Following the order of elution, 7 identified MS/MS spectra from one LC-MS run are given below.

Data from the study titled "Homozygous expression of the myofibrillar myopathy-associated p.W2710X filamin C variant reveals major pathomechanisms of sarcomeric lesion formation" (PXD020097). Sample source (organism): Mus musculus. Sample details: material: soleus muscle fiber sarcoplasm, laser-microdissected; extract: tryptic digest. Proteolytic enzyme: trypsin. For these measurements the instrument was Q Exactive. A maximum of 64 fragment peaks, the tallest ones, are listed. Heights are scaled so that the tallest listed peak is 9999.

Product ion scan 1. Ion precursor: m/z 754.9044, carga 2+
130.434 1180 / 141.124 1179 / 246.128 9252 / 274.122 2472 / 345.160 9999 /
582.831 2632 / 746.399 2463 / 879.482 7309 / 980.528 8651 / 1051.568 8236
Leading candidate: C(+57.02)LALATHDNPLKR - very likely
Share of listed intensity explained: 96%
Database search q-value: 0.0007
Measured neutral mass: 1507.794 Da
Residues the ladder does not order: C1-L2, H7-R13
Fragment annotation: a2 (246.128); b2 (274.122); b3 (345.160); y10^2 (582.831); precursor-NH3^2 (746.399); y7 (879.482); y8 (980.528); y9 (1051.568)

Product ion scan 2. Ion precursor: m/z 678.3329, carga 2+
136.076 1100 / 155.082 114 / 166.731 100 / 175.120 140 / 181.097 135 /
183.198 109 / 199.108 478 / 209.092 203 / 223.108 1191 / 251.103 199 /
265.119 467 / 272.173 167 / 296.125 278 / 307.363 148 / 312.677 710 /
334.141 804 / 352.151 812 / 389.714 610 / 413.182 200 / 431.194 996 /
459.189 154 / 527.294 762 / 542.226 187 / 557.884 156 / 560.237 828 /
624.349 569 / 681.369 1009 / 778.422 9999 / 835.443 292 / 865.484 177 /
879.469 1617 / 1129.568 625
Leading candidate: EPSYTPGPPSAPR - near certain
Share of listed intensity explained: 90%
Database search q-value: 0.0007
Measured neutral mass: 1354.651 Da
Residues the ladder does not order: E1-P2, S3-Y4, P9-A11
Fragment annotation: Y immonium (136.076); internal PG (155.082); y1 (175.120); a2 (199.108); b2-H2O (209.092); internal SY-CO (223.108); internal SY (251.103); internal YT (265.119); y2 (272.173); b3-H2O (296.125); y6^2 (312.677); internal SYT-H2O (334.141); internal SYT (352.151); y8^2 (389.714); b4-H2O (459.189); y5 (527.294); b5-H2O (560.237); y6 (624.349); y7 (681.369); y8 (778.422); y9 (879.469); y11 (1129.568)

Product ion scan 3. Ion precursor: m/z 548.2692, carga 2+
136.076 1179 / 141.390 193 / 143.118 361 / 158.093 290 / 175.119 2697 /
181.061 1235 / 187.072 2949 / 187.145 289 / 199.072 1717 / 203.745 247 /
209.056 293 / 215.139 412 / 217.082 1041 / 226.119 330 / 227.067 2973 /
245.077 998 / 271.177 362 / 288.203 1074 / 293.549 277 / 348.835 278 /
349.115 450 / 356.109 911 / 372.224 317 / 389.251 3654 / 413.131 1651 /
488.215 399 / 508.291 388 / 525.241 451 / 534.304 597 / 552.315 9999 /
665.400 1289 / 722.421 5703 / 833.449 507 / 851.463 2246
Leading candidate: EDEGLYTIR - near certain
Share of listed intensity explained: 86%
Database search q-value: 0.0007
Measured neutral mass: 1094.524 Da
Residues the ladder does not order: E1-D2
Fragment annotation: Y immonium (136.076); y1-NH3 (158.093); y1 (175.119); internal EG (187.072); internal TI-CO (187.145); internal TI (215.139); a2 (217.082); b2-H2O (227.067); b2 (245.077); y2-NH3 (271.177); y2 (288.203); b3-H2O (356.109); y3-NH3 (372.224); y3 (389.251); b4-H2O (413.131); y4-H2O (534.304); y4 (552.315); y5 (665.400); y6 (722.421); y7-H2O (833.449); y7 (851.463)

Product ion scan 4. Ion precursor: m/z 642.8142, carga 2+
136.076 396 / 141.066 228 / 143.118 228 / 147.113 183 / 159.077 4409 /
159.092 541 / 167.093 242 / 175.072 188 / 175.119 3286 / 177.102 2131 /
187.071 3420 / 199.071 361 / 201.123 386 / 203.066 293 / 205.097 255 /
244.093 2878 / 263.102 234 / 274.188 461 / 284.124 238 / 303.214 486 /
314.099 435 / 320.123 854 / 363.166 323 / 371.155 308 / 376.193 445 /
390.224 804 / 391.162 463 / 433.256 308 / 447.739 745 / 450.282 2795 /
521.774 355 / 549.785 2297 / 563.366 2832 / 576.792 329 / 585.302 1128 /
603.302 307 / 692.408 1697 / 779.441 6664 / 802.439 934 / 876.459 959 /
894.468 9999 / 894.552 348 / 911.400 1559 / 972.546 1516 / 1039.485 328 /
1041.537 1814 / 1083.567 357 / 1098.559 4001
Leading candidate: DAGFDSEIFKR - near certain
Share of listed intensity explained: 85%
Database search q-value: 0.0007
Measured neutral mass: 1283.614 Da
Residues the ladder does not order: none
Fragment annotation: a2 (159.077); internal DS-CO (175.072); y1 (175.119); internal GF-CO (177.102); b2 (187.071); internal DS (203.066); internal GF (205.097); b3 (244.093); internal FD (263.102); y2 (303.214); internal GFD (320.123); a4 (363.166); y6^2 (390.224); b4 (391.162); y3-NH3 (433.256); y7^2 (447.739); y3 (450.282); y9^2 (549.785); y4 (563.366); y10-NH3^2 (576.792); y10^2 (585.302); y5 (692.408); y6 (779.441); y7-H2O (876.459); y7 (894.468); y8 (1041.537); y9 (1098.559)

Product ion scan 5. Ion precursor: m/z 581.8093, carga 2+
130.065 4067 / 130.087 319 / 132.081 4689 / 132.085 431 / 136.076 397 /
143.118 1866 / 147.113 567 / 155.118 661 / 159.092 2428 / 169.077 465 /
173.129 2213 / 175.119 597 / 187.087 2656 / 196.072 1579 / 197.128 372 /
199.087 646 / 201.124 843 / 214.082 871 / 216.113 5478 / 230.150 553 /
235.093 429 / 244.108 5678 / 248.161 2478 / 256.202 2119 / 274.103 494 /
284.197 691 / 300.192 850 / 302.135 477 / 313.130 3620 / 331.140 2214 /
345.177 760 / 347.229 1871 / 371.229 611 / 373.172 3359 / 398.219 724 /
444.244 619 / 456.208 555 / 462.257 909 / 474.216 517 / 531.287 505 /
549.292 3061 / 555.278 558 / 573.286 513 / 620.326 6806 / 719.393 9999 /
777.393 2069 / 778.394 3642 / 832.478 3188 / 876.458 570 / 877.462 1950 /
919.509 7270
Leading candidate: GWSIVASDVTK - near certain
Share of listed intensity explained: 66%
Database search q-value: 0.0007
Measured neutral mass: 1161.604 Da
Residues the ladder does not order: G1-W2
Fragment annotation: y1-NH3 (130.087); y1 (147.113); W immonium (159.092); internal SI-CO (173.129); internal SI (201.124); a2 (216.113); y2-H2O (230.150); b2 (244.108); y2 (248.161); internal ASD (274.103); internal IVA (284.197); internal SIV (300.192); internal SDV (302.135); b3-H2O (313.130); b3 (331.140); y3 (347.229); internal SIVA (371.229); internal VASD (373.172); y4-H2O (444.244); y4 (462.257); y5 (549.292); y6 (620.326); y7 (719.393); y8 (832.478); y9 (919.509)

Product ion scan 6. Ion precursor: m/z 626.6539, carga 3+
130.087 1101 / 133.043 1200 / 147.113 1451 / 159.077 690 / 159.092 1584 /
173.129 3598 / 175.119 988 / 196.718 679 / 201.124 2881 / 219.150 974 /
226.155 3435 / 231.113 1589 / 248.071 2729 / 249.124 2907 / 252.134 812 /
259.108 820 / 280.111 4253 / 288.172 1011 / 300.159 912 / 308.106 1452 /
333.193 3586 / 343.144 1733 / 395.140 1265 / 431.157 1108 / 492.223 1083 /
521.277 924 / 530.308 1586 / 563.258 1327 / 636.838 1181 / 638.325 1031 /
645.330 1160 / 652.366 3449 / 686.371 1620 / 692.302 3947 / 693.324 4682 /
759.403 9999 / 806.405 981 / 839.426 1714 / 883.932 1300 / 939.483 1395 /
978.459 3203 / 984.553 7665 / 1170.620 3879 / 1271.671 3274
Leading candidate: LSC(+57.02)FVTGEPKPETVWK - very likely
Share of listed intensity explained: 65%
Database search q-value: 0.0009
Measured neutral mass: 1876.940 Da
Residues the ladder does not order: L1-S2, C3-V5, G7-E8, P9-K10, P11-V14
Fragment annotation: y1-NH3 (130.087); C(cam) immonium (133.043); y1 (147.113); internal TG (159.077); W immonium (159.092); a2 (173.129); b2 (201.124); internal PK (226.155); internal SC(+57.02) (248.071); internal C(+57.02)F-CO (280.111); internal C(+57.02)F (308.106); y2 (333.193); b3-H2O (343.144); internal SC(+57.02)F (395.140); y5-NH3 (645.330); internal PKPETV (652.366); y6 (759.403); y14^2 (839.426); precursor^2 (939.483); y8 (984.553); y10 (1170.620); y11 (1271.671)

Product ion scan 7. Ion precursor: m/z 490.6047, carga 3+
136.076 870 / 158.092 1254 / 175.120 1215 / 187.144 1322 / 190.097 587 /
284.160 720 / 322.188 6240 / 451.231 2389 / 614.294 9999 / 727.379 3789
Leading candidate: VTTISAGLIYEFR - very likely
Share of listed intensity explained: 93%
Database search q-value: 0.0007
Measured neutral mass: 1468.792 Da
Residues the ladder does not order: V1-L8
Fragment annotation: Y immonium (136.076); y1-NH3 (158.092); y1 (175.120); b3-H2O (284.160); y2 (322.188); y3 (451.231); y4 (614.294); y5 (727.379)